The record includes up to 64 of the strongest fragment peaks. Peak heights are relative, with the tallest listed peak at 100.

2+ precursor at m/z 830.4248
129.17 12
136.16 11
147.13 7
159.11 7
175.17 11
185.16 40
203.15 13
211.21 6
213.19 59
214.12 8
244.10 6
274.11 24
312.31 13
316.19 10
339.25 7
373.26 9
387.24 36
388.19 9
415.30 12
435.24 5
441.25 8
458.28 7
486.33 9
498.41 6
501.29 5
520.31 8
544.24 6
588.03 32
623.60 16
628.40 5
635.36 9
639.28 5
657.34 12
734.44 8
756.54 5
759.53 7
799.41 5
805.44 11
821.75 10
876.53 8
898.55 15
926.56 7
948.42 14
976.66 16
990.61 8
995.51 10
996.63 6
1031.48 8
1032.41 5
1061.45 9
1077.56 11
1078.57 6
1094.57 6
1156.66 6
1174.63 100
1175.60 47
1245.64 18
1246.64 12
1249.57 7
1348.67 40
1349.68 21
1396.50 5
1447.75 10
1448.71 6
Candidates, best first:
1) VLVCAPSNAAVDELMK, probability 0.99
Molecular formula: C71H122N18O23S2 | Calculated monoisotopic mass: 1658.8372 Da | Precursor error: -1.3 ppm | Cleavages seen: 12 of 15 | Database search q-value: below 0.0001 | Source protein: Probable helicase senataxin (Setx, A2AKX3) | Protein positions: 1979-1994 | Measured neutral mass: 1658.835 Da
Peak labels: 147.13: y1, 520.31: y4, 635.36: y5, 734.44: y6, 805.44: y7, 876.53: y8, 990.61: y9, 1077.56: y10, 1174.63: y11, 588.03: y11^2+, 1245.64: y12, 623.60: y12^2+, 1348.67: y13, 1447.75: y14, 213.19: b2, 312.31: b3, 415.30: b4, 486.33: b5, 926.56: b10, 129.17: y1-18, 373.26: y3-18, 1156.66: y11-18, 185.16: a2, 387.24: a4, 458.28: a5, 898.55: a10, 821.75: parent-18^2+, 1078.57: y10 13C, 1175.60: y11 13C, 1246.64: y12 13C, 1349.68: y13 13C, 1448.71: y14 13C

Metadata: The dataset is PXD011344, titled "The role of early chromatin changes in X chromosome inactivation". Sample organism: Mus musculus. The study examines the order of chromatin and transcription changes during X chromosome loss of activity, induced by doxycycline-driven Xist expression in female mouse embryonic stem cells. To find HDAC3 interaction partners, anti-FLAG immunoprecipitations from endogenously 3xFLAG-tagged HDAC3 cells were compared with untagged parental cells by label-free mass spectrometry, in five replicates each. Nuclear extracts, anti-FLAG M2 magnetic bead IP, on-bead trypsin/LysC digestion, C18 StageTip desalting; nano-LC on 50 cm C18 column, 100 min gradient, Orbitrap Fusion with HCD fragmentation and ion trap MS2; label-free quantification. Recorded for this sample: strain: TX1072 female embryonic stem cell line or derived clone; material: embryonic stem cell nuclear extract; extract: anti-FLAG immunoprecipitation, on-bead digest. Proteolysis was carried out with trypsin. MS2 spectra: HCD, acquired on Orbitrap Fusion. Fragments were measured at unit resolution, so match them within 0.5 m/z.